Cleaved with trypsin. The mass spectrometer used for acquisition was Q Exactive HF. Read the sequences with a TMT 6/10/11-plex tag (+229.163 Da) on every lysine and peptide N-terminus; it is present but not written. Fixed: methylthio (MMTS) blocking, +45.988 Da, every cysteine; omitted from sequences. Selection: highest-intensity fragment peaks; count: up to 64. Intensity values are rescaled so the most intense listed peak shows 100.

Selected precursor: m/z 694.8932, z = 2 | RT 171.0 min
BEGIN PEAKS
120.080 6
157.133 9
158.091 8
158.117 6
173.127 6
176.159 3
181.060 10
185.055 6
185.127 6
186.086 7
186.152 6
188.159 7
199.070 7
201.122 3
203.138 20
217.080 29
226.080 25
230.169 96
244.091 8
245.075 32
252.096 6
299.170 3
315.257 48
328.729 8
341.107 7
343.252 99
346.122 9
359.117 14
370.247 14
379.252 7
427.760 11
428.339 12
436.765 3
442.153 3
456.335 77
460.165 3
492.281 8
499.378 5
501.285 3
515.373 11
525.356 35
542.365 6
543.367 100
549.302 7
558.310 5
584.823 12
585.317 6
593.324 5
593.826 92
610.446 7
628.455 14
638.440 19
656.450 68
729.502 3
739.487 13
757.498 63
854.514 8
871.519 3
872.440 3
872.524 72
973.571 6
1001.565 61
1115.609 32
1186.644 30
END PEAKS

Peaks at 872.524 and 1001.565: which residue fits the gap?
Here the gap is 129.041, a match for glutamate (E) with its residue mass of 129.043.

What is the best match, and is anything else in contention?
LISLTDENALA
Confidence in the match: 99%

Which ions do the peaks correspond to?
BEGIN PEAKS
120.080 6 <unknown>
157.133 9 <unknown>
158.091 8 <int. NA-28>
158.117 6 <unknown>
173.127 6 <int. IS-28>
176.159 3 <unknown>
181.060 10 <unknown>
185.055 6 <unknown>
185.127 6 <y2-18>
186.086 7 <int. NA>
186.152 6 <unknown>
188.159 7 <unknown>
199.070 7 <int. TD-18>
201.122 3 <int. IS>
203.138 20 <y2>
217.080 29 <int. TD>
226.080 25 <int. EN-18>
230.169 96 <intact tag>
244.091 8 <int. EN>
245.075 32 <int. DE>
252.096 6 <unknown>
299.170 3 <int. NAL>
315.257 48 <a1>
328.729 8 <unknown>
341.107 7 <int. DEN-18>
343.252 99 <b1>
346.122 9 <int. TDE>
359.117 14 <int. DEN>
370.247 14 <unknown>
379.252 7 <unknown>
427.760 11 <unknown>
428.339 12 <a2>
436.765 3 <unknown>
442.153 3 <unknown>
456.335 77 <b2>
460.165 3 <int. TDEN>
492.281 8 <unknown>
499.378 5 <unknown>
501.285 3 <unknown>
515.373 11 <a3>
525.356 35 <b3-18>
542.365 6 <unknown>
543.367 100 <b3>
549.302 7 <unknown>
558.310 5 <unknown>
584.823 12 <unknown>
585.317 6 <unknown>
593.324 5 <unknown>
593.826 92 <unknown>
610.446 7 <unknown>
628.455 14 <a4>
638.440 19 <b4-18>
656.450 68 <b4>
729.502 3 <a5>
739.487 13 <b5-18>
757.498 63 <b5>
854.514 8 <b6-18>
871.519 3 <unknown>
872.440 3 <unknown>
872.524 72 <b6>
973.571 6 <a7>
1001.565 61 <b7>
1115.609 32 <b8>
1186.644 30 <b9>
END PEAKS

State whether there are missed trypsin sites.
No, none.

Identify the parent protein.
Endoplasmin (Hsp90b1, P08113, Mus musculus), residues 117 to 127; it is shared, with other genes numbering 1.

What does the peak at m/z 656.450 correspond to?
For m/z 656.450, the assignment is b4: the first 4 residues (LISL), charge 1+.

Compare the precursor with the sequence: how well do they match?
Calculated m/z 694.8954 implies an error of -3.1 ppm.